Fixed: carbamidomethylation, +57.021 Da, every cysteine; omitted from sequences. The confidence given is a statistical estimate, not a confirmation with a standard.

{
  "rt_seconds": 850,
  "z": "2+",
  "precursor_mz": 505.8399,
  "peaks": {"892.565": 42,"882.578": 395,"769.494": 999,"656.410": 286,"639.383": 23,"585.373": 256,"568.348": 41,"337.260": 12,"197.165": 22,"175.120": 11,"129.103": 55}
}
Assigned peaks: y1 +R at 175.120, y5 at 585.373, y6 +A at 656.410, y7 +I at 769.494, y8 +I at 882.578, y5-NH3 at 568.348, y6-NH3 at 639.383, b3-H2O at 337.260
What it could be:
- KIIAPLVTR	0.99
Chemical formula: C47H87N13O11
Theoretical neutral mass: 1009.6648 Da
Precursor mass error: +0.4 ppm
Order taken from the database: P5-T8

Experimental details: Proteins were digested with trypsin.